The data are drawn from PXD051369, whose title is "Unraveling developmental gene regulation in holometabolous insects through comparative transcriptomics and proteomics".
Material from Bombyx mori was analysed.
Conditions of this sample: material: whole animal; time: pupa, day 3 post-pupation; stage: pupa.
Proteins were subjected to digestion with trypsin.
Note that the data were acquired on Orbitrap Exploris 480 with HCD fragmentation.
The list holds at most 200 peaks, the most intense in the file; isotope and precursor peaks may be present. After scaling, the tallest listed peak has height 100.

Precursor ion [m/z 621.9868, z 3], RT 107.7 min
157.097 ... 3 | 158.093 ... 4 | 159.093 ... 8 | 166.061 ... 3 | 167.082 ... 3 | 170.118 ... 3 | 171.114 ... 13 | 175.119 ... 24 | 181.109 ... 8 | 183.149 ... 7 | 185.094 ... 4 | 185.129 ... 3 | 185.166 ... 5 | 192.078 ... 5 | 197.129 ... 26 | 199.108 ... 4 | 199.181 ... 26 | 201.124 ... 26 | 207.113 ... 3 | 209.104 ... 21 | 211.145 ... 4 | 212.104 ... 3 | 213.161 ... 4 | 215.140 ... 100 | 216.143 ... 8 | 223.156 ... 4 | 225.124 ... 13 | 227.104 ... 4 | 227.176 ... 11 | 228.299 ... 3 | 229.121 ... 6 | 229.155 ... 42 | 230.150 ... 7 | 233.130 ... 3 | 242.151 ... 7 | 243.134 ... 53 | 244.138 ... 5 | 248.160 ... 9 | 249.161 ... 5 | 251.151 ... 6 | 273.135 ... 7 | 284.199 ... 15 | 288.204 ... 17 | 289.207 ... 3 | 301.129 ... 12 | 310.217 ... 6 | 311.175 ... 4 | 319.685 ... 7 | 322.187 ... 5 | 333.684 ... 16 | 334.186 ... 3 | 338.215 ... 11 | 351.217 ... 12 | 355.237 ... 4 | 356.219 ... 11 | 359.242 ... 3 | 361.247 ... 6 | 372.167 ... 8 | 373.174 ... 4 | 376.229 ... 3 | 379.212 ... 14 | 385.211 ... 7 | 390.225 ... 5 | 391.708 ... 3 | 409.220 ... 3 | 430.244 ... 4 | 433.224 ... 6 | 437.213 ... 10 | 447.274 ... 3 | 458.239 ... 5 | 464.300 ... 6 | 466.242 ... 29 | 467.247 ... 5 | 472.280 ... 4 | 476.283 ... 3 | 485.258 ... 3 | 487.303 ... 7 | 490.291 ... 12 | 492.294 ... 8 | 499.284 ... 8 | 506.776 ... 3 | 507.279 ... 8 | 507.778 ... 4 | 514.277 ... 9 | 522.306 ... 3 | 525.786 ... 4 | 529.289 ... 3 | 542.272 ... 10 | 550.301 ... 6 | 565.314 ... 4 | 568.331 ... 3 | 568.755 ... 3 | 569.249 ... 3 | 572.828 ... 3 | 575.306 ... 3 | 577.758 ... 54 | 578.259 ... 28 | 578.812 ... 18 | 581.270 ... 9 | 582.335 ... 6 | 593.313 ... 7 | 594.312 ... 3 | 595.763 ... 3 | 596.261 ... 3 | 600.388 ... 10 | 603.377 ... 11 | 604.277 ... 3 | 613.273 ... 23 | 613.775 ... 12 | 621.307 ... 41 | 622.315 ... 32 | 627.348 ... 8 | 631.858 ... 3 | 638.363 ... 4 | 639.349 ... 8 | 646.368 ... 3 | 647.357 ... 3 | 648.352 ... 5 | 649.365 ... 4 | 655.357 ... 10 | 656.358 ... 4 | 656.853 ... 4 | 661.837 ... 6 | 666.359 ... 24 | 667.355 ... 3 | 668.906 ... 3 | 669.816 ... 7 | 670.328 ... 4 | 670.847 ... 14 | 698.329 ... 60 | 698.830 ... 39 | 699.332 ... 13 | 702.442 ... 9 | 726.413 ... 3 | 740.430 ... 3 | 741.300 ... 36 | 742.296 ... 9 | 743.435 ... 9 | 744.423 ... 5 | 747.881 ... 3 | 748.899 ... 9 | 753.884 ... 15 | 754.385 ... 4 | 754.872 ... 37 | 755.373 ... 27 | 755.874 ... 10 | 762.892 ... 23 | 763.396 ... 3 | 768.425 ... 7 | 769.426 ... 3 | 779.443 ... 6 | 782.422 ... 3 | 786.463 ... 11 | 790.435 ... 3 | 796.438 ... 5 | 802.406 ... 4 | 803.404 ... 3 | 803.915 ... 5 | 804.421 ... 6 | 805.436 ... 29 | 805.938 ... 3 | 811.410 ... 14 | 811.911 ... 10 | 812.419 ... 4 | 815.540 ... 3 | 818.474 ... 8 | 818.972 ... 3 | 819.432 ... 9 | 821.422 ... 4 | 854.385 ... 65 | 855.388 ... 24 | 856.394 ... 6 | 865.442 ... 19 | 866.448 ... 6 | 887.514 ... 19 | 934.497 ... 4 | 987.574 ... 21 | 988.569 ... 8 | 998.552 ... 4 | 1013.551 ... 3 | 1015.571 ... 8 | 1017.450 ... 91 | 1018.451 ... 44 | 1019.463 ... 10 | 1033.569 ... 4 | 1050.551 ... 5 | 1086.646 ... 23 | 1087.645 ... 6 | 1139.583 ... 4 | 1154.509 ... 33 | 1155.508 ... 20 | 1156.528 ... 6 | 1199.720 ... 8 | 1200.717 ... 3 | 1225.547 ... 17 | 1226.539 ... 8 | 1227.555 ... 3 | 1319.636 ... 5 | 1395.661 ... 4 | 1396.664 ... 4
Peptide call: ELLLGLAHYLC[Carbamidomethyl]DQYR
Conf.: almost certain, 99%
Other contenders: -
PTMs: carbamidomethylation on C11
Monoisotopic mass: 1862.9349 Da
Bond coverage: 12 of 14
Source protein: Peptidase M14 domain-containing protein (101740426, A0A8R2R947)
Neutral mass: 1862.939 Da
Fragment assignments: 158.09 [y1-NH3]; 171.11 [internal LG]; 175.12 [y1]; 181.11 [internal AH-CO]; 185.13 [internal LA]; 199.18 [internal LL-CO]; 209.10 [internal AH]; 215.14 [a2]; 216.14 [a2 13C]; 225.12 [b2-H2O]; 227.18 [internal LL]; 242.15 [internal GLA]; 243.13 [b2]; 244.14 [b2 13C]; 273.14 [internal HY-CO]; 284.20 [internal LLG]; 301.13 [internal HY]; 322.19 [internal LAH]; 355.24 [internal LGLA]; 356.22 [b3]; 372.17 [internal AHY]; 379.21 [internal GLAH]; 466.24 [y3]; 467.25 [y3 13C]; 568.76 [y8-H2O²⁺]; 569.25 [y8-NH3²⁺]; 577.76 [y8²⁺]; 578.26 [y8²⁺ 13C]; 581.27 [y4]; 604.28 [y9-H2O²⁺]; 613.27 [y9²⁺]; 613.78 [y9²⁺ 13C]; 669.82 [y10²⁺]; 698.33 [y11²⁺]; 698.83 [y11²⁺ 13C]; 699.33 [y11²⁺ 13C2]; 741.30 [y5]; 754.87 [y12²⁺]; 755.37 [y12²⁺ 13C]; 755.87 [y12²⁺ 13C2]; 802.41 [y13-H2O²⁺]; 811.41 [y13²⁺]; 811.91 [y13²⁺ 13C]; 812.42 [y13²⁺ 13C2]; 854.39 [y6]; 855.39 [y6 13C]; 856.39 [y6 13C2]; 1017.45 [y7]; 1018.45 [y7 13C]; 1019.46 [y7 13C2]; 1154.51 [y8]; 1155.51 [y8 13C]; 1225.55 [y9]; 1395.66 [y11]; 1396.66 [y11 13C]